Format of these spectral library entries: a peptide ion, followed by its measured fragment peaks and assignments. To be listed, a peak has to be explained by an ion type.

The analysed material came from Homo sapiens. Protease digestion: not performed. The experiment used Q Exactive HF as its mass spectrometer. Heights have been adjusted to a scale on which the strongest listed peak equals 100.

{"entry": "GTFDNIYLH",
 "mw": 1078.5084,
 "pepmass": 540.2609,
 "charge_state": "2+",
 "mass_to_charge": [120.081,156.076,86.097,110.072,131.081,269.159,159.076,136.075,432.222,200.139,774.369,343.160,545.305,230.076,506.222,228.134,377.144,263.102,141.066],
 "rel": [100,53,49,26,22,22,13,12,11,9,9,7,7,7,6,6,5,5,5],
 "label": ["imm(F)","y1","imm(L/I)","imm(H)","a2","y2","b2","imm(Y)","y3","internal NI-CO","y6","internal DNI","y4","internal DN","internal DNIY","internal NI","internal FDN","internal FD","b2-H2O"]}
P(correct): 0.99

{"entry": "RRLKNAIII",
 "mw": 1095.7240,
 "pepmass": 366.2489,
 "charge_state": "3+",
 "mass_to_charge": [86.097,426.779,132.102,370.237,84.081,483.322,298.211,334.722,245.185,739.463,361.723,418.263,852.560,157.108],
 "rel": [100,39,23,20,16,7,5,5,4,3,2,2,2,1],
 "label": ["imm(L/I)","b7^2+","y1","b6^2+","imm(K-NH3)","b8^2+","internal AII","b5^2+","y2","b6","b6-NH3^2+","b7-NH3^2+","b7","b2^2+"]}
P(correct): 0.99

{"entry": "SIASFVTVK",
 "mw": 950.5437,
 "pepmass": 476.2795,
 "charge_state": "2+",
 "mass_to_charge": [173.128,86.097,201.123,751.432,120.081,72.081,347.227,84.081,129.102,147.113,288.132,680.398,488.247,306.143,246.180,229.154,446.294,74.060,587.317,405.211,593.365,506.260,272.159],
 "rel": [100,40,21,16,11,10,9,8,8,7,7,5,5,5,4,3,3,3,3,2,2,2,2],
 "label": ["a2","imm(L/I)","b2","y7","imm(F)","imm(V)","y3","imm(K-NH3)","y1-H2O","y1","internal ASF-H2O","y6","b5-H2O","internal ASF","y2","y2-NH3","y4","imm(T)","b6-H2O","internal ASFV","y5","b5","b3"]}
P(correct): 0.99

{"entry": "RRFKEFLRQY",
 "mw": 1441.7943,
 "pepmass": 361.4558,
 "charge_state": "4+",
 "mass_to_charge": [136.076,120.081,378.561,449.213,294.690,466.240,359.210,157.108,350.205,421.580,112.088,421.252,562.295,182.081,432.744,579.323,489.290,102.055],
 "rel": [100,73,69,33,29,29,28,27,26,23,18,18,15,15,12,10,10,10],
 "label": ["imm(Y)","imm(F)","b8^3+","y3-NH3","b4^2+","y3","b5^2+","b2^2+","b5-H2O^2+","b9^3+ 13C","imm(R-NH3)","b9^3+","y4-NH3","y1","b6^2+","y4","b7^2+","imm(E)"]}
P(correct): 0.99